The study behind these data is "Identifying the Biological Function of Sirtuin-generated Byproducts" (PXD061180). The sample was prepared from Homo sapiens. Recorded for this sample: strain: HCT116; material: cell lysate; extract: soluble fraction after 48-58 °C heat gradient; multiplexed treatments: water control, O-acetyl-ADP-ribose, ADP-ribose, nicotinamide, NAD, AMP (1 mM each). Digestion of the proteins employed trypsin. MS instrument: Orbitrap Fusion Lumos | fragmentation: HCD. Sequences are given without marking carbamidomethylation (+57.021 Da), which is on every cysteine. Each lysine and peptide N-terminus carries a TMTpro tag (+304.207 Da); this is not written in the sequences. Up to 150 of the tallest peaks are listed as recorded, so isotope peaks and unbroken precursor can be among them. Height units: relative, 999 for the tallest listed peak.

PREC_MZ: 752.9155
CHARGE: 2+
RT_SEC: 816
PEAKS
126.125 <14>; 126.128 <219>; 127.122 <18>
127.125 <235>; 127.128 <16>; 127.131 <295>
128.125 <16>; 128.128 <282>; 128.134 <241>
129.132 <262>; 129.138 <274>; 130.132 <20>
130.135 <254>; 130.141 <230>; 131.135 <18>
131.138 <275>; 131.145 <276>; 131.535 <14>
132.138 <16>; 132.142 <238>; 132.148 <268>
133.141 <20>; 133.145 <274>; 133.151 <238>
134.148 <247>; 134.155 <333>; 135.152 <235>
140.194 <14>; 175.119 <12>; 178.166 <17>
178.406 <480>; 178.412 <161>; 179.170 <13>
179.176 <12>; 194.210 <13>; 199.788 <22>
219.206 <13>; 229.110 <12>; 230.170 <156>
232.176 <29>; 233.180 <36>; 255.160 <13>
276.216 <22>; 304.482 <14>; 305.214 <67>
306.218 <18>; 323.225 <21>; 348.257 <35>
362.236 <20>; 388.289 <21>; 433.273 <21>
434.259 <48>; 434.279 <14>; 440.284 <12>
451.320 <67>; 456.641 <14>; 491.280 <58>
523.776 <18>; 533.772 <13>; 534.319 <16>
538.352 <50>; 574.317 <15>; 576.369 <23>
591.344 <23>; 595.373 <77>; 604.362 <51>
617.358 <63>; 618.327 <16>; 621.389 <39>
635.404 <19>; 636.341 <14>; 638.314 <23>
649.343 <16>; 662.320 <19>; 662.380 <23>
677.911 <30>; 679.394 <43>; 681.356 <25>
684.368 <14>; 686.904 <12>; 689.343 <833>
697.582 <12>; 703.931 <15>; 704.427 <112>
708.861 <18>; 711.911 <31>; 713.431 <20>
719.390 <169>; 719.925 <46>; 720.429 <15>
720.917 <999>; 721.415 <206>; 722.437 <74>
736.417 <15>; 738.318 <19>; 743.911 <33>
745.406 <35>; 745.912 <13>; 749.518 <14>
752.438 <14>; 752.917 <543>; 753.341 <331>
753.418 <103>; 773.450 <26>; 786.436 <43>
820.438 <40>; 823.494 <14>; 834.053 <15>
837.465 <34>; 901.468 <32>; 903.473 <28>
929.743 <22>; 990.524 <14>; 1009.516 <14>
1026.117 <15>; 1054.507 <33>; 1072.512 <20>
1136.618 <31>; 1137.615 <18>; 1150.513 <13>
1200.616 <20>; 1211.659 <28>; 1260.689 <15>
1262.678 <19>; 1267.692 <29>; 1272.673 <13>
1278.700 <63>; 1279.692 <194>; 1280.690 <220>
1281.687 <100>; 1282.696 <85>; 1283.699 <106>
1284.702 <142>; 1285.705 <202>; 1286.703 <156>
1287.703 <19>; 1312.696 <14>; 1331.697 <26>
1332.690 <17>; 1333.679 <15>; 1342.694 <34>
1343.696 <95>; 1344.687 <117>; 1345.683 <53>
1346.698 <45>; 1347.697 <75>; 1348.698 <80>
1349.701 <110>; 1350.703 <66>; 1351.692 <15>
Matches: {"GELDTM(+15.99)SK": "90%"}
Modified residues: oxidation on M6
Formula: C51[13C]14H111N11[15N]4O22S
Monoisotopic mass: 1503.8100 Da
From protein: Centromere protein F (CENPF, P49454)
Position in protein: 1965-1972
Taxon: Homo sapiens
Neutral mass: 1503.816 Da
Fragment ions:
tag reporter 126.125
tag reporter 126.128
tag reporter 127.122
tag reporter 127.125
tag reporter 127.128
tag reporter 127.131
tag reporter 128.125
tag reporter 128.128
tag reporter 128.134
tag reporter 129.132
tag reporter 129.138
tag reporter 130.132
tag reporter 130.135
tag reporter 130.141
tag reporter 131.135
tag reporter 131.138
tag reporter 131.145
tag reporter 132.138
tag reporter 132.142
tag reporter 132.148
tag reporter 133.141
tag reporter 133.145
tag reporter 133.151
tag reporter 134.148
tag reporter 134.155
tag reporter 135.152
cleaved tag 305.214
cleaved tag isotope 306.218
b1 362.236
y1 451.320
b2 491.280
y2 538.352
a3 576.369
b3 604.362
y3-CH4SO 621.389
b4 719.390
p-CH4SO++ 720.917
p-CH4SO++ isotope 721.415
y4-CH4SO 722.437
p-H2O++ 743.911
p++ 752.917
p++ isotope 753.418
y4 786.436
b5 820.438
y5-CH4SO 837.465
y5 901.468
b6-CH4SO 903.473
b7 1054.507